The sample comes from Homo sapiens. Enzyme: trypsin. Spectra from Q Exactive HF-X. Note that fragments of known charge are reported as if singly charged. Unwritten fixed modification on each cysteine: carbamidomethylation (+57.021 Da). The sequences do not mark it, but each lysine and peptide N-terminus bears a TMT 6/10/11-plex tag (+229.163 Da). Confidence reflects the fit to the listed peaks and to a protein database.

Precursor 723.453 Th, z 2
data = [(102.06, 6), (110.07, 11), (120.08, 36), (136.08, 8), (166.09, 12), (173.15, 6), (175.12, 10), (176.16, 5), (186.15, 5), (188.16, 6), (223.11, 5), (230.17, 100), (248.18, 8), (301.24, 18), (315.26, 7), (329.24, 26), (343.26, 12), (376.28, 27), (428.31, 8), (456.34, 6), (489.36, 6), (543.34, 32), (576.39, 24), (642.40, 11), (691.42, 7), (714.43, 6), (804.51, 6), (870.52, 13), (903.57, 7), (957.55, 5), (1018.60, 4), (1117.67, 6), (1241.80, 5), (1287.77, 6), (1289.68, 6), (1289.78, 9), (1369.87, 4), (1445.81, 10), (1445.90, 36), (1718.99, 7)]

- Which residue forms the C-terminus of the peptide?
  K (lysine).

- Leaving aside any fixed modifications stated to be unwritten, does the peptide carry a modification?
  None.

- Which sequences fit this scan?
  VVDVLDSIK
Certainty: confident

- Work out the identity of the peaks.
  230.17	intact tag
301.24	a1
329.24	b1
376.28	y1
428.31	b2
489.36	y2
543.34	b3
576.39	y3
642.40	b4
691.42	y4
804.51	y5
870.52	b6
903.57	y6
957.55	b7
1018.60	y7
1117.67	y8
1445.90	precursor